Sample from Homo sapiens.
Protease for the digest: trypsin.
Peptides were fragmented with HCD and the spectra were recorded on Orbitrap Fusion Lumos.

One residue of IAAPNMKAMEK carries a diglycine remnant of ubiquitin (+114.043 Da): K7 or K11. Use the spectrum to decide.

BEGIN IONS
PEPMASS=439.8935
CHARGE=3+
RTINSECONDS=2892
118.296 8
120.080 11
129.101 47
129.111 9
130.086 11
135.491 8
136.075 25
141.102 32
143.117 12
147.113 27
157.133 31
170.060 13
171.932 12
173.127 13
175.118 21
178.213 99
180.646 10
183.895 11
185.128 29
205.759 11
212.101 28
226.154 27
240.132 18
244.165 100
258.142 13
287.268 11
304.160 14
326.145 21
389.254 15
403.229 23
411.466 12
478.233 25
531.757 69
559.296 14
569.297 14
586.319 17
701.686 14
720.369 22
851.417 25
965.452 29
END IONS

y1 at 147.113 and y4 at 478.233: consistent with K7, not with K11. The modification sits at K7, so the peptide is IAAPNMK[+114.0429]AMEK.

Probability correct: 99%
Assigned peaks:
m/z 531.757: y8²⁺
m/z 129.101: y1-H2O
m/z 157.133: a2
m/z 185.128: b2
m/z 965.452: y7
m/z 147.113: y1
m/z 478.233: y4
m/z 851.417: y6
m/z 720.369: y5
m/z 240.132: int. AAP
m/z 258.142: y2-H2O
m/z 130.086: y1-NH3